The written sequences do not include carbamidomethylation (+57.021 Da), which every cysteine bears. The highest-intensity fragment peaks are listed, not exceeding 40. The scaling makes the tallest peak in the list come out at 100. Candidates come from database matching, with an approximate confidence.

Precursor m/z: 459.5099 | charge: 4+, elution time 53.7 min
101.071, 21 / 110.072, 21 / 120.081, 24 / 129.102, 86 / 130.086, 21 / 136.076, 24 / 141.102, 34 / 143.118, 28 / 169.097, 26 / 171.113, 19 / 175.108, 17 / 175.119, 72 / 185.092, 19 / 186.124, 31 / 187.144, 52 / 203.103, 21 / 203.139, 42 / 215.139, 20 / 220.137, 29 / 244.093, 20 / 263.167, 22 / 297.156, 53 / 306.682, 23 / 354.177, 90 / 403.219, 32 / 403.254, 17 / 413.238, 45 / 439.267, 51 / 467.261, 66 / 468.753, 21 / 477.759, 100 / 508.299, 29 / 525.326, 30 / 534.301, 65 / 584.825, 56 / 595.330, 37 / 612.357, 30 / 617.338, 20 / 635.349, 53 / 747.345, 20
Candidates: {"PAQGIVTTLENVSPPRR": "99%"}
Molecular formula: C79H135N25O25; Error: +2.4 ppm; Explained intensity: 75%; Backbone bonds with an ion: 12 of 16; Source protein: Fibronectin (FN1, Q28377); Protein's organism: Equus caballus; Observed mass: 1834.010 Da
Ions assigned:
| m/z | ion |
|---|---|
| 101.071 | Imm-Q |
| 141.102 | a2 |
| 143.118 | internal GI-CO |
| 169.097 | b2 |
| 171.113 | internal GI |
| 175.108 | internal TT-CO |
| 175.119 | y1 |
| 185.092 | internal SP |
| 187.144 | internal TL-CO |
| 203.103 | internal TT |
| 215.139 | internal TL |
| 244.093 | internal EN |
| 263.167 | y4^2 |
| 297.156 | b3 |
| 306.682 | y5^2 |
| 354.177 | b4 |
| 413.238 | y7^2 |
| 439.267 | a5 |
| 467.261 | b5 |
| 468.753 | y8-H2O^2 |
| 477.759 | y8^2 |
| 508.299 | y4-NH3 |
| 525.326 | y4 |
| 534.301 | y9^2 |
| 584.825 | y10^2 |
| 595.330 | y5-NH3 |
| 612.357 | y5 |
| 635.349 | y11^2 |

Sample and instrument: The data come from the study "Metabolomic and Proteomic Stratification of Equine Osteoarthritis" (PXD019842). Organism: Equus caballus. The protease used was trypsin. Note that the instrument was Q Exactive.